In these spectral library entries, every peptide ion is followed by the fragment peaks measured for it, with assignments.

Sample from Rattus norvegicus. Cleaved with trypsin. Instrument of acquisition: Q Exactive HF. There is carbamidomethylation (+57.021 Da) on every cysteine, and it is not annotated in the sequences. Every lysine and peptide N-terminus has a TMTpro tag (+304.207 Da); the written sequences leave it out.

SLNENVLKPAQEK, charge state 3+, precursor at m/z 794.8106
230.170 (7%)
233.180 (5%)
305.214 (8%) tag ion
388.288 (7%)
451.320 (9%) y1
580.362 (5%) y2
619.374 (4%) b3
708.421 (5%) y3
719.381 (4%)
748.416 (6%) b4
762.411 (5%)
779.458 (4%) y4
783.486 (5%)
848.408 (5%)
862.458 (12%) b5
876.510 (55%) y5
933.530 (3%) a6
961.527 (14%) b6
1074.612 (10%) b7
1091.638 (6%)
1147.675 (4%)
1151.687 (4%)
1308.814 (10%) y6
1345.775 (13%)
1349.788 (11%)
1421.897 (5%) y7
1427.694 (28%)
1430.704 (40%)
1478.917 (7%) a8
1506.913 (37%) b8
1587.829 (100%)
2061.143 (5%)
2069.170 (5%)
2149.236 (6%)
2203.257 (6%)
2207.269 (9%)
2221.280 (32%)
2225.292 (37%)
2364.396 (4%)
2381.419 (45%)
Posterior probability: 99%

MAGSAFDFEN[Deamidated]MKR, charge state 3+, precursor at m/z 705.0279
110.071 (8%)
120.081 (16%) imm. F
171.113 (6%)
175.119 (13%) y1
230.170 (14%)
233.180 (9%)
305.215 (13%) tag ion
436.255 (12%) b1
451.320 (11%)
578.327 (11%)
581.336 (6%)
583.305 (14%)
598.388 (19%)
651.346 (7%) b4
722.384 (10%) b5
738.462 (16%) y3
811.416 (19%)
826.499 (8%)
969.466 (25%)
973.475 (8%)
984.477 (15%) b7
1129.600 (29%) y6
1244.628 (8%) y7
1247.660 (38%)
1251.673 (50%)
1375.618 (6%) b10
1391.702 (7%) y8
1408.798 (48%)
1518.692 (8%)
1606.787 (8%) y11
1677.822 (19%) y12
1774.779 (10%)
1790.795 (8%)
1792.794 (36%)
1796.819 (13%)
1798.815 (8%)
1800.820 (20%)
1934.915 (15%)
1952.936 (100%)
2112.069 (35%)
Posterior probability: 98%

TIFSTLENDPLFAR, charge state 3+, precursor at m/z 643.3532
120.081 (44%) imm. F
175.119 (9%) y1
183.149 (4%) int(PL-CO)
187.144 (5%) int(TL-CO)
211.144 (4%) int(PL)
215.139 (4%) int(TL)
217.097 (4%)
243.134 (3%) int(LE)
246.156 (5%) y2
263.139 (4%)
305.215 (4%) tag ion
348.257 (3%)
376.198 (3%) y3-NH3
393.225 (8%) y3
406.262 (17%) b1
451.320 (3%)
491.352 (4%) a2
501.336 (4%) b2-H2O
506.309 (5%) y4
519.346 (46%) b2
586.335 (4%) y5-NH3
603.362 (100%) y5
638.420 (4%) a3
666.415 (27%) b3
718.389 (8%) y6
732.422 (6%)
735.437 (26%) b4-H2O
753.447 (16%) b4
810.465 (3%)
815.405 (3%) y7-NH3
818.474 (8%)
826.500 (4%) a5
832.431 (21%) y7
836.484 (28%) b5-H2O
854.494 (17%) b5
903.563 (4%)
943.464 (4%) y8-H2O
944.449 (6%) y8-NH3
961.474 (26%) y8
1074.559 (8%) y9
Posterior probability: 99%